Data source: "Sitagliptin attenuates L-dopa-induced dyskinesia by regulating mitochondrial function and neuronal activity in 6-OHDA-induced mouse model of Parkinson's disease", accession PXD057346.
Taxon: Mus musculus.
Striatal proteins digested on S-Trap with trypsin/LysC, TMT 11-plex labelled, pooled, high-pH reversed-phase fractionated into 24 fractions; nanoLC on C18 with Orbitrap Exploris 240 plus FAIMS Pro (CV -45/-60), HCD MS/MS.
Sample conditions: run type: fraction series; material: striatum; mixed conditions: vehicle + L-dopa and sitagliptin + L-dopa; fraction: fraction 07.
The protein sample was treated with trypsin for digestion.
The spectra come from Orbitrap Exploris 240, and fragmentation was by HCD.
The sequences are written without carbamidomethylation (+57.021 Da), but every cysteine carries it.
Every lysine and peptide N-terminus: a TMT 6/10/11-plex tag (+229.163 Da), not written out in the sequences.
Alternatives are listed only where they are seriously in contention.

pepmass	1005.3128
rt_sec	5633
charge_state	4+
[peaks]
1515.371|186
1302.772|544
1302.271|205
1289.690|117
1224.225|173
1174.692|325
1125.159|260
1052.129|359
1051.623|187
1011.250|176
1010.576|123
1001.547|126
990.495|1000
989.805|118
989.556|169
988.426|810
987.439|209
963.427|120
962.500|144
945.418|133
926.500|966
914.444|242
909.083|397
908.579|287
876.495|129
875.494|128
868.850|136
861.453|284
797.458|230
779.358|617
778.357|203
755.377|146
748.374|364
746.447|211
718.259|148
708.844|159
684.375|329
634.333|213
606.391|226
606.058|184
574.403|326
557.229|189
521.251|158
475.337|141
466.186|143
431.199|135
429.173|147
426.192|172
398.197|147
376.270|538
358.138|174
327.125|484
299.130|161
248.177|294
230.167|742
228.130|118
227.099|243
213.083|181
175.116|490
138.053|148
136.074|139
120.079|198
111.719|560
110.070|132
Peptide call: GM(ox)SLNLEPDNVGVVVFGNDKLIKEGDVVK
Certainty: 0.99
Runners-up: none found
Monoisotopic mass: 4017.2632 Da; Precursor error: -10.2 ppm; Explained intensity: 57%; Bond coverage: 16 of 28; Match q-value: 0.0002
Peaks accounted for:
m/z 376.270: y1
m/z 475.337: y2
m/z 574.403: y3
m/z 746.447: y5
m/z 875.494: y6
m/z 908.579: y10++
m/z 606.058: y10+++
m/z 1051.623: y13++
m/z 1125.159: y14++
m/z 1174.692: y15++
m/z 1224.225: y16++
m/z 1302.271: y18++
m/z 521.251: b3
m/z 634.333: b4
m/z 748.374: b5
m/z 861.453: b6
m/z 990.495: b7
m/z 684.375: b5-CH4SO
m/z 797.458: b6-CH4SO
m/z 926.500: b7-CH4SO
m/z 962.500: a7
m/z 327.125: internal PDN
m/z 426.192: internal PDNV
m/z 120.079: Imm-F
m/z 230.167: cleaved tag
m/z 606.391: y10+++ isotope
m/z 876.495: y6 isotope
m/z 909.083: y10++ isotope
m/z 1052.129: y13++ isotope
m/z 1302.772: y18++ isotope